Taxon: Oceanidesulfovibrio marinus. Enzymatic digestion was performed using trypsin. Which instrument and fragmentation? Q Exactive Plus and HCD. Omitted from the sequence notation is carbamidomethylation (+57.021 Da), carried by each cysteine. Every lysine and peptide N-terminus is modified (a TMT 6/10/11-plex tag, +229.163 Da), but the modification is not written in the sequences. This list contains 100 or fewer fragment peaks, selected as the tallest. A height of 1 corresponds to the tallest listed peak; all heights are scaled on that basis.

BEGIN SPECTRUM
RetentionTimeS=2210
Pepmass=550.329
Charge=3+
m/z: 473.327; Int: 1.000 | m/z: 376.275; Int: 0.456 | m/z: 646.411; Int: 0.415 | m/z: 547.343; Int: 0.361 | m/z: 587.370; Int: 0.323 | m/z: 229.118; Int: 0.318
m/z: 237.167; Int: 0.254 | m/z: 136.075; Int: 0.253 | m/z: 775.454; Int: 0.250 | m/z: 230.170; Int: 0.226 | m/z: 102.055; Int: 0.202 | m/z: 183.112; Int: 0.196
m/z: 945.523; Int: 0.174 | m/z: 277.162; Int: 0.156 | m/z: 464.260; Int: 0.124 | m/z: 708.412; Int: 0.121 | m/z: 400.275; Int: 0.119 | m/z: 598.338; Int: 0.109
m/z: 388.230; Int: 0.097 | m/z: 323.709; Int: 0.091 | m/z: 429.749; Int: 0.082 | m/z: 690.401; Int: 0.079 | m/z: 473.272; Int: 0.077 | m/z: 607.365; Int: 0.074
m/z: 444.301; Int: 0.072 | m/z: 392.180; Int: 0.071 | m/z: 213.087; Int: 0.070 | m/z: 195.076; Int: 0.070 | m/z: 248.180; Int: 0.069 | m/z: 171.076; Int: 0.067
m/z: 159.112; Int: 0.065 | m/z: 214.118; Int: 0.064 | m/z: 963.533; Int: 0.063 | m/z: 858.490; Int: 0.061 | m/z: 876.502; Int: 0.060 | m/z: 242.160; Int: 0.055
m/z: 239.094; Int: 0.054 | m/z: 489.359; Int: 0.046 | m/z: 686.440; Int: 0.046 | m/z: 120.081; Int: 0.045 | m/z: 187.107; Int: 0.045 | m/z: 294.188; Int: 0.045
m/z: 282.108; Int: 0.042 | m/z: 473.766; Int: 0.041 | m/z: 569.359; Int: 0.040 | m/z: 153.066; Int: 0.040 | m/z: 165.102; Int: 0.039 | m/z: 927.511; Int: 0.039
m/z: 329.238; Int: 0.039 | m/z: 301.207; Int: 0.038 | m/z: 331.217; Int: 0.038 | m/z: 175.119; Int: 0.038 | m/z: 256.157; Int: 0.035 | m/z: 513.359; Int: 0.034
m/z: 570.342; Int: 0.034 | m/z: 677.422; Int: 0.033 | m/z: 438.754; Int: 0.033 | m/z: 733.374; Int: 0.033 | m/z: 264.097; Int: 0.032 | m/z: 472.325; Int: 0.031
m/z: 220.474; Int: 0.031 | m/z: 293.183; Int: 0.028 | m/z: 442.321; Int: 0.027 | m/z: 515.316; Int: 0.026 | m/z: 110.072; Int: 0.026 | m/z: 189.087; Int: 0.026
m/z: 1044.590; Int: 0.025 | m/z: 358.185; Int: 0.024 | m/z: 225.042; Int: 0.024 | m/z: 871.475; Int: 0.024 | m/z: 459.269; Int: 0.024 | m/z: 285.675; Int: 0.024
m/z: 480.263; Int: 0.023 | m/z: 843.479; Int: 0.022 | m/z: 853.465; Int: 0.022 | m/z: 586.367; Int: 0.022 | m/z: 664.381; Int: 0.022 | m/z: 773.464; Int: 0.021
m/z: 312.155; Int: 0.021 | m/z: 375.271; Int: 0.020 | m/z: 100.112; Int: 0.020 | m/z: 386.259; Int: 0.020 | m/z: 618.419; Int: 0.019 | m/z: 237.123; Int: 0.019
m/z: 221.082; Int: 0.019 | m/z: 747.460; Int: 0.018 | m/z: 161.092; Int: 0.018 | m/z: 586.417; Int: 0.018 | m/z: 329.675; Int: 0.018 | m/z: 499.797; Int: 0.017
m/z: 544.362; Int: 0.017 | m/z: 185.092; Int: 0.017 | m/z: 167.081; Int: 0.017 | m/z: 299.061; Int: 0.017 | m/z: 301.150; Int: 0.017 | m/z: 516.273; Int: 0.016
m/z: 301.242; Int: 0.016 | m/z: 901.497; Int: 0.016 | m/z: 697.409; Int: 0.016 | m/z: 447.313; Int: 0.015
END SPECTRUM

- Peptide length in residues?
  Number of residues: 11.

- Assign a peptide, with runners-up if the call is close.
  AVFVETSVNPK [confident, 99%]

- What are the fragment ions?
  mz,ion
473.327,y2
376.275,y1
646.411,b4
547.343,b3
587.370,y3
229.118,internal VE
237.167,y2++
775.454,b5
230.170,tag ion
102.055,imm. E
945.523,b7-H2O
400.275,b2
171.076,internal TS-H2O
159.112,internal SV-CO
214.118,internal VN
963.533,b7
858.490,b6-H2O
876.502,b6
686.440,y4
120.081,imm. F
187.107,internal SV
294.188,y3++
569.359,y3-H2O
301.207,b1
570.342,y3-NH3
189.087,internal TS
1044.590,b8-H2O
285.675,y3-NH3++
773.464,y5
618.419,a4
747.460,a5
161.092,internal TS-CO
301.150,internal SVN

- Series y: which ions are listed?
  y1, y2, y3, y4 and y5.

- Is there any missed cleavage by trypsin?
  It has none.

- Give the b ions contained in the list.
  b1, b2, b3, b4, b5, b6 and b7.

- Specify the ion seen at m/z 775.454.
  What appears at m/z 775.454 is b5, namely the first 5 residues (AVFVE), charge 1+.